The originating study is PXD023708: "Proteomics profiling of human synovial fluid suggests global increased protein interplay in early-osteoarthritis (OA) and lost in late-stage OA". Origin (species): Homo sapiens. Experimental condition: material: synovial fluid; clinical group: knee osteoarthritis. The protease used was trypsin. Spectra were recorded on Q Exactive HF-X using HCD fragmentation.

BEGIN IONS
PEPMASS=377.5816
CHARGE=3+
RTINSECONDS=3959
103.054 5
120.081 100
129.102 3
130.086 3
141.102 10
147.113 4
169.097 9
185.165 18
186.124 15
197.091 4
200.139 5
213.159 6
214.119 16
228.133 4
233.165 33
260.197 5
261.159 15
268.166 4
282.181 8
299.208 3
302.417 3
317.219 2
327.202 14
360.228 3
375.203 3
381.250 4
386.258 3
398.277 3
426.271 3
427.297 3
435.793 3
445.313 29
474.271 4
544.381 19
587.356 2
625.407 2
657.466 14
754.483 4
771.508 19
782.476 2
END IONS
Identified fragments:
147.113 y1
260.197 y2
445.313 y3
544.381 y4
657.466 y5
771.508 y6
386.258 y6^2
435.793 y7^2
261.159 b2
360.228 b3
474.271 b4
587.356 b5
129.102 y1-18
130.086 y1-17
754.483 y6-17
233.165 a2
185.165 int. LV-28
186.124 int. VN-28
200.139 int. NL-28
213.159 int. LV
214.119 int. VN
228.133 int. NL
299.208 int. K[Carbamidomethyl]L
327.202 int. LVN
398.277 int. LVK[Carbamidomethyl]
426.271 int. VNLV
120.081 immonium F
Best hit: FLVNLVK[Carbamidomethyl]LK, more likely than not